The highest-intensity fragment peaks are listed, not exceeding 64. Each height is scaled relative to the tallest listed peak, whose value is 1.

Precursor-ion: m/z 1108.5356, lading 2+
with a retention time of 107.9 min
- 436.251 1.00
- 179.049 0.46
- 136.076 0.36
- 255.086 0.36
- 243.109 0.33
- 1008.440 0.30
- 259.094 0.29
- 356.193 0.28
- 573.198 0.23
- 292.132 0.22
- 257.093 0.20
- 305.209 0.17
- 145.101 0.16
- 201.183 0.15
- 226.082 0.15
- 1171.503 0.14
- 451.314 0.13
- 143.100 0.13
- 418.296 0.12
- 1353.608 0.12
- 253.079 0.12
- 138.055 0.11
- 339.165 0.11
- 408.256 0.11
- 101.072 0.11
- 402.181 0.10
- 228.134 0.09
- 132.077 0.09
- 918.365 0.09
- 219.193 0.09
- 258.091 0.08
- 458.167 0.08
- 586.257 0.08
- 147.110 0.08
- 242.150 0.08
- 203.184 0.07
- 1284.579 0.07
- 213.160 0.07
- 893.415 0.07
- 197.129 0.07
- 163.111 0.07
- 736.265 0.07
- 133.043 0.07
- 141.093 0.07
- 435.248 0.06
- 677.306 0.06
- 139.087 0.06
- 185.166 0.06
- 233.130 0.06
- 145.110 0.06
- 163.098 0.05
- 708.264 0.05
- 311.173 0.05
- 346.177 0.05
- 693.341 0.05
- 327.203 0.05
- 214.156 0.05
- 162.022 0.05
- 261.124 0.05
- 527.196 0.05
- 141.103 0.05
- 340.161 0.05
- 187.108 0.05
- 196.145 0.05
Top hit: [iTRAQ8plex]-MPC[Carbamidomethyl]AEDYLSVVLNQLC[Carbamidomethyl]
Chance of being right: 99%
Also possible: none
Chemical formula: C88[13C]7H154N23[15N]O30S3; Calculated monoisotopic mass: 2215.0630 Da; Mass error: -2.9 ppm; From protein: Albumin (ALB, P02768); Location: 470-485; Protein's organism: Homo sapiens; Neutral mass: 2215.057 Da; Cleavage: one end was not made by the enzyme; Order taken from the database: P2-C3, A4-E5, S9-Q14
Annotated peaks:
y1: 179.049
y2: 292.132
b1: 436.251
b3: 693.341
b5: 893.415
b6: 1008.440
b7: 1171.503
b8: 1284.579
y3-H2O: 402.181
b9-H2O: 1353.608
a1: 408.256
int. VLN: 327.203
int. LNQ: 356.193
int. PC[Carbamidomethyl]AE: 458.167
int. PC[Carbamidomethyl]AED: 573.198
Q immonium: 101.072
C(cam) immonium: 133.043
Y immonium: 136.076

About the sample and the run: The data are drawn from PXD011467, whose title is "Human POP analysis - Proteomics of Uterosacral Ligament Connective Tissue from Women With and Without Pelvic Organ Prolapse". Derived from Homo sapiens. The study looks for proteins that differ in uterosacral ligament connective tissue between women with pelvic organ prolapse and control women. Tissue from four prolapse patients and four controls was labelled with iTRAQ, and the labelled samples were pooled and analysed together; candidates were checked by western blot. Recorded for this sample: material: uterosacral ligament connective tissue. Proteins were digested with trypsin. Data acquired on Q Exactive.